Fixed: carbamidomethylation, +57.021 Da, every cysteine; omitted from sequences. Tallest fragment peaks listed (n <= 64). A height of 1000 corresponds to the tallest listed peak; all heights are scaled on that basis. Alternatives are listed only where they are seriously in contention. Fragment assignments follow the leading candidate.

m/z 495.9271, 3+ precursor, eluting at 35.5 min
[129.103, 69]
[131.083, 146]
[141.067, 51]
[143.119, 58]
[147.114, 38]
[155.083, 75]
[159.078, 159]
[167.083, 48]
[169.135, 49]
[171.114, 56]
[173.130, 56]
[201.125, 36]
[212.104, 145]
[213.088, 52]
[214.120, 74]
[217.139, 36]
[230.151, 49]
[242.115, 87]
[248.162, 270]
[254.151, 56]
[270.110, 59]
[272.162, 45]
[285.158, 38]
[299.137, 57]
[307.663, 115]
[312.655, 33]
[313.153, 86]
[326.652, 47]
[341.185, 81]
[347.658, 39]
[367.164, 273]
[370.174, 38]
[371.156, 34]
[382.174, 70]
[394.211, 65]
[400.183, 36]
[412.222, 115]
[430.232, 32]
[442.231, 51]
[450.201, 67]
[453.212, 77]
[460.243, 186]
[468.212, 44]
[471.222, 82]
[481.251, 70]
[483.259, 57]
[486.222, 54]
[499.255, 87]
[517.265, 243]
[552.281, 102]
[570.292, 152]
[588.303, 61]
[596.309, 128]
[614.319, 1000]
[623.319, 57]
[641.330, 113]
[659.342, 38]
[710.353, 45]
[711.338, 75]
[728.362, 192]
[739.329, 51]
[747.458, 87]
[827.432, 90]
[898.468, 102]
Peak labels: 147.11 = y1 +K, 248.16 = y2 +T, 460.24 = y4 +PD, 517.27 = y5 +G, 614.32 = y6 +P, 307.66 = y6^2+, 728.36 = y7 +N, 827.43 = y8 +V, 898.47 = y9 +A, 159.08 = b2 +AS, 588.30 = b7, 659.34 = b8 +A, 129.10 = y1-H2O, 230.15 = y2-H2O, 442.23 = y4-H2O, 499.26 = y5-H2O, 596.31 = y6-H2O, 710.35 = y7-H2O, 711.34 = y7-NH3, 141.07 = b2-H2O, 212.10 = b3-H2O, 299.14 = b4-H2O, 370.17 = b5-H2O, 471.22 = b6-H2O, 570.29 = b7-H2O, 641.33 = b8-H2O, 131.08 = a2, 143.12 = int VA-CO, 155.08 = int PG, 171.11 = int VA, 173.13 = int TV-CO, 201.13 = int TV, 213.09 = int PD, 214.12 = int VN, 254.15 = int ATV-H2O, 270.11 = int GPD, 272.16 = int ATV, 285.16 = int AVN, 367.16 = int PGPD, 371.16 = int GPDT, 468.21 = int PGPDT
Best candidate: ASASATVAVNPGPDTK
Assignment confidence: 0.99
Lower-ranked matches: nothing close
Matched intensity: 77%; Cleavages seen: 9 of 15; From protein: Beta-crystallin B1 (CRYBB1, P53674); Taxon: Homo sapiens; Measured neutral mass: 1484.759 Da; Order not fixed by the main ion series: A1-S2, A3-V7, P13-D14

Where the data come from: The sample was taken from Homo sapiens. Protein digestion was performed with trypsin. Which fragmentation method? HCD.